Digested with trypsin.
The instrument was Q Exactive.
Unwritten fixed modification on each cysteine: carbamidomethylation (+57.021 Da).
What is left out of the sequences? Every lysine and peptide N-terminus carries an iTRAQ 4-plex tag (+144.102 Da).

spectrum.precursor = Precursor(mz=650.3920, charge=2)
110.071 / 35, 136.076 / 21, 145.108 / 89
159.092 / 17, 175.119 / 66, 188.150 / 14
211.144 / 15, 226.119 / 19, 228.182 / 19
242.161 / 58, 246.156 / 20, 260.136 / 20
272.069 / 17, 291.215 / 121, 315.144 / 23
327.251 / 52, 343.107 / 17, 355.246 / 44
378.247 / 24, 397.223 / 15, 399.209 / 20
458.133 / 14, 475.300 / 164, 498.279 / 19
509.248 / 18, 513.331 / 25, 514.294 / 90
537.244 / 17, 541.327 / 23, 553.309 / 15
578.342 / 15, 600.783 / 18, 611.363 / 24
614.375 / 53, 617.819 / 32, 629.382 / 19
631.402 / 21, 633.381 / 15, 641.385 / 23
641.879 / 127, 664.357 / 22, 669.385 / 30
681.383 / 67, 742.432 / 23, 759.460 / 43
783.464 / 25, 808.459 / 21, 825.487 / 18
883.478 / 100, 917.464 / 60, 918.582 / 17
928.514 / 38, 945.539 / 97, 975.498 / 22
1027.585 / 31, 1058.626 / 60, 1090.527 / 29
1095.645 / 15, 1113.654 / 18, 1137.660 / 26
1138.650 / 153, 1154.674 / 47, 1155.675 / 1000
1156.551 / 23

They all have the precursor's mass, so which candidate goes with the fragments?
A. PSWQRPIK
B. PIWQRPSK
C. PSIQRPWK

Answer: B

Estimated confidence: almost certain, 99%
Peak labels: 145.108: cleaved tag, 159.092: Imm-W, 242.161: b1, 291.215: y1, 327.251: a2, 355.246: b2, 378.247: y2, 475.300: y3, 513.331: a3, 541.327: b3, 614.375: y4-NH3, 631.402: y4, 641.385: p-H2O^2+, 641.879: p-NH3^2+, 669.385: b4, 742.432: y5-NH3, 759.460: y5, 808.459: b5-NH3, 825.487: b5, 928.514: y6-NH3, 945.539: y6, 1058.626: y7